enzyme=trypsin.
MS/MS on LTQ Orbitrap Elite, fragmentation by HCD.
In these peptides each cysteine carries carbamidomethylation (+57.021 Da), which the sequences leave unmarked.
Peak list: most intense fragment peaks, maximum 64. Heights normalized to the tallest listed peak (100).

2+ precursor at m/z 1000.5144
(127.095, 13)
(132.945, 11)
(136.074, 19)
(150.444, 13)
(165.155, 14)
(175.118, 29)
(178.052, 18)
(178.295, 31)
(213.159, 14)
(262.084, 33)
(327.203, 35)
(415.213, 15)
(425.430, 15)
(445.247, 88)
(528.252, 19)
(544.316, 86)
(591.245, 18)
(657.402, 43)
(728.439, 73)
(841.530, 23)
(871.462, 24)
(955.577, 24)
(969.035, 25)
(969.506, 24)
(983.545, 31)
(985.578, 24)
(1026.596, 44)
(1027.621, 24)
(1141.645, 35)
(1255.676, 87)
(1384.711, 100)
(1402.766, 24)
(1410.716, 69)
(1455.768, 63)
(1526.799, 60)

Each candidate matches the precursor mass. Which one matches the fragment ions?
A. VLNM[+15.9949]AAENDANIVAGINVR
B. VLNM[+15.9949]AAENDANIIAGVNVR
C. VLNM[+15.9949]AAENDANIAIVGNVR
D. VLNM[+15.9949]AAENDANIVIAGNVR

The answer is C.

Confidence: 0.99
Assigned peaks: y1 (175.118); b2 (213.159); internal NM[+15.9949] (262.084); b3 (327.203); y4 (445.247); b5-NH3 (528.252); y5 (544.316); y6 (657.402); y7 (728.439); y8 (841.530); y9 (955.577); y10 (1026.596); y11 (1141.645); y12 (1255.676); y13 (1384.711); y14 (1455.768); y15 (1526.799)